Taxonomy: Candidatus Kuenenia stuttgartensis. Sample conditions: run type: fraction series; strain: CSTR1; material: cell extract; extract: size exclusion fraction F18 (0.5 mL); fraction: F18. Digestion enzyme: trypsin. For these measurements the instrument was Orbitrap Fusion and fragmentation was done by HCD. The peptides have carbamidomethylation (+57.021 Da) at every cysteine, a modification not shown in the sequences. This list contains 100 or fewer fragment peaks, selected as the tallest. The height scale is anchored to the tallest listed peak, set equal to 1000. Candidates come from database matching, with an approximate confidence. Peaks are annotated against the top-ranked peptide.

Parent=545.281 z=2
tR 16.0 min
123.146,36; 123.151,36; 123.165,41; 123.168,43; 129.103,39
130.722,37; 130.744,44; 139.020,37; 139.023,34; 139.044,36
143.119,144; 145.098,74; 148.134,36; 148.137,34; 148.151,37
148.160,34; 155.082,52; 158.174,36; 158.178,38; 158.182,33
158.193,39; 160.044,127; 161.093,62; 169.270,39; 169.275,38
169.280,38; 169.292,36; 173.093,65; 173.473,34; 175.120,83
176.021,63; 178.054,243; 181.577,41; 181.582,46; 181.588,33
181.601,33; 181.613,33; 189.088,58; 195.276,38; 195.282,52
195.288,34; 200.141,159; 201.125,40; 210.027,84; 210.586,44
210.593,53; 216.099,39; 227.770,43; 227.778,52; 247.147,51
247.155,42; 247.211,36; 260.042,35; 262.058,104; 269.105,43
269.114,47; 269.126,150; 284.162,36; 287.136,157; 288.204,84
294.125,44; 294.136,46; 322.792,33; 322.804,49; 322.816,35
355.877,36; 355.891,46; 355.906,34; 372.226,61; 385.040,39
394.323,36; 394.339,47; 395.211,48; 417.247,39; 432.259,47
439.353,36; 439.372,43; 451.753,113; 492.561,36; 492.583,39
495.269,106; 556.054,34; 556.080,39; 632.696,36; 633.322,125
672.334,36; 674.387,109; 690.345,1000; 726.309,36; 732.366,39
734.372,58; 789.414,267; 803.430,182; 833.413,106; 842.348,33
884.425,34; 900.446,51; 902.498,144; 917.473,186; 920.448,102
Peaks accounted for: 175.12 = y1, 288.20 = y2, 417.25 = y3, 633.32 = y5, 690.35 = y6, 803.43 = y7, 917.47 = y8, 173.09 = b2, 287.14 = b3, 672.33 = y6-H2O, 900.45 = y8-NH3, 155.08 = b2-H2O, 269.13 = b3-H2O, 145.10 = a2
Shortlist:
1. ATNIGSEEIR (0.99)
Monoisotopic mass: 1088.5462 Da
Backbone bonds with an ion: 7 of 9
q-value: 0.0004
Organism: Kuenenia stuttgartiensis
Neutral mass: 1088.547 Da
Order not shown by the fragments: A1-T2, S6-E7